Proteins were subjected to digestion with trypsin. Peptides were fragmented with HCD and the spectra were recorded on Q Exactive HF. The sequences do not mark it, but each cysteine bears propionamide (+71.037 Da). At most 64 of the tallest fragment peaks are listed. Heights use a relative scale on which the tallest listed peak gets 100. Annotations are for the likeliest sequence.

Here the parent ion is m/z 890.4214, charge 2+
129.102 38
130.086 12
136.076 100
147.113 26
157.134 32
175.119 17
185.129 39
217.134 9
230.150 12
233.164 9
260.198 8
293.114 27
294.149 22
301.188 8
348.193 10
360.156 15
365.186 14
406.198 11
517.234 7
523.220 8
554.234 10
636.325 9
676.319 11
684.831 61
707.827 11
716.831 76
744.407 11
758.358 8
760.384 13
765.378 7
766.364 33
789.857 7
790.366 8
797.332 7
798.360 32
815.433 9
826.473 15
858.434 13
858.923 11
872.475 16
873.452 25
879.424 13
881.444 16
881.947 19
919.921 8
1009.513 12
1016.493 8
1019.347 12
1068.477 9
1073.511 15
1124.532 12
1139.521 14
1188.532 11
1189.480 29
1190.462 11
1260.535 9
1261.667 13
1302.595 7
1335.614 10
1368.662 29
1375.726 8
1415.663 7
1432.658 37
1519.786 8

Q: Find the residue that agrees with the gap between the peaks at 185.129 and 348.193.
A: The difference is 163.064, which corresponds to tyrosine (Y), residue mass 163.063.

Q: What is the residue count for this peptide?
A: It has 16 residues.

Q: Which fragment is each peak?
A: y1-H2O = 129.102 | y1-NH3 = 130.086 | imm Y = 136.076 | y1 = 147.113 | a2 = 157.134 | b2 = 185.129 | y2-CH4SO = 230.150 | y2 = 294.149 | y3-CH4SO = 301.188 | b3 = 348.193 | internal-PFD = 360.156 | y3 = 365.186 | internal-YPFD = 523.220 | internal-PFDGH = 554.234 | y13-CH4SO^2+ = 684.831 | y13-H2O^2+ = 707.827 | y13^2+ = 716.831 | y7 = 765.378 | y14-CH4SO^2+ = 766.364 | y14-NH3^2+ = 789.857 | y14-NH3^2+ isotope = 790.366 | y14^2+ = 798.360 | y8-CH4SO = 815.433 | y8 = 879.424 | y10-CH4SO = 1009.513 | y9 = 1016.493 | y10 = 1073.511 | y11-CH4SO = 1124.532 | y11 = 1188.532 | b12 = 1302.595 | y12 = 1335.614 | y13-CH4SO = 1368.662 | b13 = 1415.663 | y13 = 1432.658

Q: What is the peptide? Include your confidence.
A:
1. AIYPFDGHNEGTLAM(+15.99)K, 99%

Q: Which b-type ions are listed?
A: b2, b3, b12 and b13.

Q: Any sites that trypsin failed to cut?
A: No missed sites.

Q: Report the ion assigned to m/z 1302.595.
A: The peak at m/z 1302.595 comes from b12, that is, the first 12 residues (AIYPFDGHNEGT), charge 1+.